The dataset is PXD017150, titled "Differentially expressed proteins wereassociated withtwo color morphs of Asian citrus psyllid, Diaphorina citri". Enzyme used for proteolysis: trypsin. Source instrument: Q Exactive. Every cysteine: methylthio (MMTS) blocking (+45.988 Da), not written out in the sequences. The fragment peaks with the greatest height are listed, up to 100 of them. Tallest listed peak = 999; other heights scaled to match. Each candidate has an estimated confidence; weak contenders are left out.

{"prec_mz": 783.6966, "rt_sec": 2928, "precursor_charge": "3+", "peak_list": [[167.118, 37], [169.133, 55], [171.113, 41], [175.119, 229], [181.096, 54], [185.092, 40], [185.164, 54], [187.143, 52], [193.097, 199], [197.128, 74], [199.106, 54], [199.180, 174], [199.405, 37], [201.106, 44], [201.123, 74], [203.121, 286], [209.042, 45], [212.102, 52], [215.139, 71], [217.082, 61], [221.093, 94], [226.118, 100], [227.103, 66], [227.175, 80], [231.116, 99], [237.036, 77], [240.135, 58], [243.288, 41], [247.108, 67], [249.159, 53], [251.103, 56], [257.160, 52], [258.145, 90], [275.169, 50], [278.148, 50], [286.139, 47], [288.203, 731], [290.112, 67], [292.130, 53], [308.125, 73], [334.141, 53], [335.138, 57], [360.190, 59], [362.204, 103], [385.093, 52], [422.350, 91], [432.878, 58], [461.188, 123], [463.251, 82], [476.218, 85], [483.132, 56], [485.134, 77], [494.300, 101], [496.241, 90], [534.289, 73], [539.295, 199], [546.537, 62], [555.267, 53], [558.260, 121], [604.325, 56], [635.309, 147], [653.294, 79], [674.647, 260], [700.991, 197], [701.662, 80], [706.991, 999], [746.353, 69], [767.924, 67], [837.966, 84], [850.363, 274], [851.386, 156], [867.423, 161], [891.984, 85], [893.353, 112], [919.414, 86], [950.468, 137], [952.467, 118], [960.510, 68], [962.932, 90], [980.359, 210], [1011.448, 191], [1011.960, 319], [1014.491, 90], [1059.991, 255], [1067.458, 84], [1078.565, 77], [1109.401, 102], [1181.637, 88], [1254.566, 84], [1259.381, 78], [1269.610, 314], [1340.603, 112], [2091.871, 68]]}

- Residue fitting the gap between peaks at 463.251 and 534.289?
  The gap comes to 71.038. The residue that fits is alanine (A), residue mass 71.037.

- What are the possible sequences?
  * VMPPSYQCKPGTFGEFATSQK [99%]

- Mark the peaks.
  a2 at 203.121, b2 at 231.116, y2-H2O at 257.160, y2-NH3 at 258.145, y2 at 275.169, y3 at 362.204, y4 at 463.251, y5 at 534.289, y12²⁺ at 635.309, y18³⁺ at 674.647, y19³⁺ at 706.991, y8 at 867.423, y16²⁺ at 919.414, y17²⁺ at 962.932, y18²⁺ at 1011.448, y9 at 1014.491, y19²⁺ at 1059.991, y12 at 1269.610